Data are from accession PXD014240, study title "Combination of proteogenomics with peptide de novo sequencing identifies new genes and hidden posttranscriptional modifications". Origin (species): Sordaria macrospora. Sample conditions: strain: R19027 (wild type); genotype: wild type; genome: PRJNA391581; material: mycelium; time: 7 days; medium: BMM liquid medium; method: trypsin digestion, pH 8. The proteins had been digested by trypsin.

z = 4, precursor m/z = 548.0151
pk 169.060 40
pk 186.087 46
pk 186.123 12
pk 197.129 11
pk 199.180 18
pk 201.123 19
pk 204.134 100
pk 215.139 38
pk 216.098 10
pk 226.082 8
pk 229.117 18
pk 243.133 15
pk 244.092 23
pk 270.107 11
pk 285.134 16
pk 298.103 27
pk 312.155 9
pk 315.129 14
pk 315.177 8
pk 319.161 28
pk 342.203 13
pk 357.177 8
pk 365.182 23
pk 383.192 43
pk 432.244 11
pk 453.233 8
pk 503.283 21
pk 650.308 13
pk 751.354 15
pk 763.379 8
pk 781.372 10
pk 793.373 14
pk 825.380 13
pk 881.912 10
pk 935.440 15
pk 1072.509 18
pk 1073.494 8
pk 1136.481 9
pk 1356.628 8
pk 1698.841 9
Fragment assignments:
* 204.134 = y2
* 319.161 = y3
* 432.244 = y4
* 503.283 = y5
* 650.308 = y6
* 751.354 = y7
* 186.087 = b2
* 315.129 = b3
* 186.123 = y2-H2O
* 1072.509 = y10-CH4SO
* 1356.628 = y12-CH4SO
* 169.060 = b2-NH3
* 298.103 = b3-NH3
* 201.123 = internal LD-CO
* 215.139 = internal EL-CO
* 216.098 = internal NE-CO
* 226.082 = internal NE-H2O
* 229.117 = internal LD
* 243.133 = internal EL
* 244.092 = internal NE
* 285.134 = internal FH
* 342.203 = internal LLD
* 357.177 = internal NEL
Peptide matches:
1) ANELLDIFHHTM(+15.99)TM(+15.99)ALDGK (90%)
Mods: oxidation on M12 and oxidation on M14
Precursor error: +0.9 ppm
Share of listed intensity explained: 70%
Bond coverage: 8 of 18
Protein: Methyltransferase (SMACR_09545, A0A8S8ZWZ3)
Location: 121-139
Organism: Sordaria macrospora
Neutral mass: 2188.031 Da
Order not shown by the fragments: A1-N2, L4-M12, G18-K19